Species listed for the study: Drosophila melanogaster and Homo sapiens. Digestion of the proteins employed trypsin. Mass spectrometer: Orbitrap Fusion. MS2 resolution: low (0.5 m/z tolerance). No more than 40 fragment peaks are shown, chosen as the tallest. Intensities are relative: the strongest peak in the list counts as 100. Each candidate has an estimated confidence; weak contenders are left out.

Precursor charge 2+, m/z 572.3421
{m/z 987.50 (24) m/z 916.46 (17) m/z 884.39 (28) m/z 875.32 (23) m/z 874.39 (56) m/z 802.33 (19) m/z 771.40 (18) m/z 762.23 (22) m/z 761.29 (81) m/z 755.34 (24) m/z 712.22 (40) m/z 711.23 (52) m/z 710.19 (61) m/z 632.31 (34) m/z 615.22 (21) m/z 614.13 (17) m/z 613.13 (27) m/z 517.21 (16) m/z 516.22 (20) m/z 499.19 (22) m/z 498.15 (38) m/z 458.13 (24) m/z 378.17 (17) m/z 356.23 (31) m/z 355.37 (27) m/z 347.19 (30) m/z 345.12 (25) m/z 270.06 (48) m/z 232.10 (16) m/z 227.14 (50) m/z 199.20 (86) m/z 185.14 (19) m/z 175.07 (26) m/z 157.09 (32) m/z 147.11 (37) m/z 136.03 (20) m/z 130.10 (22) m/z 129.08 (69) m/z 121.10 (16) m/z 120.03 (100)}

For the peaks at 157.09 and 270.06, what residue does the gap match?
A gap of 112.97 fits leucine or isoleucine (L/I), residue mass 113.08.

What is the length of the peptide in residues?
10 residues.

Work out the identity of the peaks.
129.08: a2, 147.11: y1, 157.09: b2, 270.06: b3, 347.19: y3, 615.22: y5-NH3, 632.31: y5, 761.29: y6, 762.23: y6 iso1, 874.39: y7, 875.32: y7 iso1, 987.50: y8

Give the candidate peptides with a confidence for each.
GVLIEWVTVK (prob. 99%)

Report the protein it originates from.
Mediator of RNA polymerase II transcription subunit 27 (MED27, Q9VNG0, Drosophila melanogaster), residues 191 to 200.

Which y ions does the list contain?
y1, y3, y5, y6, y7 and y8.